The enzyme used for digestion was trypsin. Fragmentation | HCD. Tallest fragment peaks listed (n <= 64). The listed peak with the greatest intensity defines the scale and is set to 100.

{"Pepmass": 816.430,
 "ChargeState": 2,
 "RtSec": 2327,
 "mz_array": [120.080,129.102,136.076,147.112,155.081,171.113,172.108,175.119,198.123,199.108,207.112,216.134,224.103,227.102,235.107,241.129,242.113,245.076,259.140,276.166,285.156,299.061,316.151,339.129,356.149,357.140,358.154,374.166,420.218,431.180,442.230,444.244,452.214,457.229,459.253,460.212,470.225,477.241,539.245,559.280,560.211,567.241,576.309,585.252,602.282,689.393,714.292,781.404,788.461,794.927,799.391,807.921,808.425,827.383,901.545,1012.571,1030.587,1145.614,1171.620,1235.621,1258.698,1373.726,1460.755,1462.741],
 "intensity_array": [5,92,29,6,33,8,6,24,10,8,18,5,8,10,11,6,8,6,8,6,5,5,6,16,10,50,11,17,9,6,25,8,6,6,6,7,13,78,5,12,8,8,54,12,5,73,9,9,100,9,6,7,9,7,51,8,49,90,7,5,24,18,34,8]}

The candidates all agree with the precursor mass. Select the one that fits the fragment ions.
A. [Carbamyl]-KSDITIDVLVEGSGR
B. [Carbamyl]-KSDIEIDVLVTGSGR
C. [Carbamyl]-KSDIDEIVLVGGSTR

C, [Carbamyl]-KSDIDEIVLVGGSTR. Matched b and y ion counts: 8 for A, 12 for B and 17 for C.

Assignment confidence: 99%
Assignments: 175.119 is y1, 276.166 is y2, 420.218 is y4, 477.241 is y5, 576.309 is y6, 689.393 is y7, 788.461 is y8, 901.545 is y9, 1030.587 is y10, 1145.614 is y11, 1258.698 is y12, 1373.726 is y13, 1460.755 is y14, 172.108 is b1, 259.140 is b2, 374.166 is b3, 602.282 is b5, 460.212 is y5-NH3, 559.280 is y6-NH3, 1012.571 is y10-H2O, 241.129 is b2-H2O, 242.113 is b2-NH3, 357.140 is b3-NH3, 470.225 is b4-NH3, 585.252 is b5-NH3, 714.292 is b6-NH3, 827.383 is b7-NH3, 807.921 is prec-NH3++, 245.076 is internal DE, 316.151 is internal SDI, 431.180 is internal SDID, 457.229 is internal DEIV, 808.425 is prec-NH3++ iso1